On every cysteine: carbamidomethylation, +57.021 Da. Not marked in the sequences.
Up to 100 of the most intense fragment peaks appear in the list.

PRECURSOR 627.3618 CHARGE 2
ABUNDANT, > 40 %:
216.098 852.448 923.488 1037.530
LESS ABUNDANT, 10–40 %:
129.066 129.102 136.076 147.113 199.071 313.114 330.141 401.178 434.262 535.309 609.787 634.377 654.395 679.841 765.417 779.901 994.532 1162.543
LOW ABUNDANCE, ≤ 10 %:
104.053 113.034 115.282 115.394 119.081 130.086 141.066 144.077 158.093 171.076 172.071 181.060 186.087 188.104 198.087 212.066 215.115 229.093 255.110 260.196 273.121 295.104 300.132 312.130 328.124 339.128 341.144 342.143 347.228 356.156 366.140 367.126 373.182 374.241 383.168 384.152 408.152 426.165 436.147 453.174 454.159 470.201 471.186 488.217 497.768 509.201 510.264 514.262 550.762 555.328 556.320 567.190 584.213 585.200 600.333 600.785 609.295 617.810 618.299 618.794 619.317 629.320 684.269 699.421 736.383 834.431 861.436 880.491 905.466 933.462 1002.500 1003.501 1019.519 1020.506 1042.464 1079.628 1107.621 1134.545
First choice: ILRGDVPENLK
Est. probability: 90%
Mods: none | Calculated mass: 1252.7139 Da | Explained intensity: 10%
Annotation:
- y1-18, 129.10
- y1-17, 130.09
- y1, 147.11
- y2, 260.20
- y3, 374.24
- b9(2+), 497.77
- b5, 555.33
- y5, 600.33
- b6, 654.40
- b8, 880.49
- b9, 994.53
- a10, 1079.63
- b10, 1107.62
Apparently also in the isolation window: TNNASMVTSSLK, charge 2, m/z 626.81; its peaks: b2 216.10, b3 330.14, y3 347.23, b4 401.18, y4 434.26, y5 535.31, y6 634.38, y7 765.42, y8 852.45, y9 923.49, y10 1037.53

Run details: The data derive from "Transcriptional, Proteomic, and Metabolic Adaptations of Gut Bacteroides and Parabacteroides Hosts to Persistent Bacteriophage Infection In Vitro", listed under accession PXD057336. Protease used: trypsin. Instrument: Orbitrap Exploris 480, HCD.